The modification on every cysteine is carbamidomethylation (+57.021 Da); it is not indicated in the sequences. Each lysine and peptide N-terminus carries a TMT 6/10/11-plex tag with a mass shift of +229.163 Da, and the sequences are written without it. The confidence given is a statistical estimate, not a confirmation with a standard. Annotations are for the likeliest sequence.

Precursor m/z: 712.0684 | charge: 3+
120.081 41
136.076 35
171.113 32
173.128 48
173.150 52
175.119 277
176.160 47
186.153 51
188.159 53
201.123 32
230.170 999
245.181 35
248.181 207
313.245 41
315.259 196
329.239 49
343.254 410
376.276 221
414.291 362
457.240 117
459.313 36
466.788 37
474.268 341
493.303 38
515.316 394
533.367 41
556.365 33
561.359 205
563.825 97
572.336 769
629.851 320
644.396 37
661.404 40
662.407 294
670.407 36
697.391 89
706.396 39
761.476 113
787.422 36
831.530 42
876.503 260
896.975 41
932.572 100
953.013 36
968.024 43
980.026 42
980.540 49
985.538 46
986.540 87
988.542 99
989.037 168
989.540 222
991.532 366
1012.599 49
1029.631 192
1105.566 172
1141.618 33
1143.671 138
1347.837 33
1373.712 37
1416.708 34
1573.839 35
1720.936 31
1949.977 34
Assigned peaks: 175.119 (y1), 474.268 (y4), 831.530 (y5), 932.572 (y6), 466.788 (y6²⁺), 1029.631 (y7), 515.316 (y7²⁺), 1143.671 (y8), 572.336 (y8²⁺), 629.851 (y9²⁺), 1373.712 (y10), 1573.839 (y12), 787.422 (y12²⁺), 343.254 (b1), 414.291 (b2), 561.359 (b3), 662.407 (b4), 761.476 (b5), 876.503 (b6), 991.532 (b7), 1105.566 (b8), 980.540 (b14²⁺), 457.240 (y4-NH3), 1012.599 (y7-NH3), 563.825 (y8-NH3²⁺), 644.396 (b4-H2O), 315.259 (a1), 533.367 (a3), 706.396 (parent-NH3³⁺), 173.128 (int. TV-CO), 201.123 (int. TV), 459.313 (int. TK), 556.365 (int. PTK), 670.407 (int. NPTK), 120.081 (immonium F), 230.170 (tag ion)
Proposed sequence: LAFTVDDNPTKPTTR 99%
Mods: only the fixed ones
Elemental formula: C89[13C]8H158N22[15N]2O29
Mass error: -0.1 ppm
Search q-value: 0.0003
Taxon: Homo sapiens
Precursor neutral mass: 2133.183 Da
Order not fixed by the main ion series: P12-T14

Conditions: Sample: Homo sapiens. The digesting enzyme was trypsin. Mass spectrometer Q Exactive, fragmentation HCD.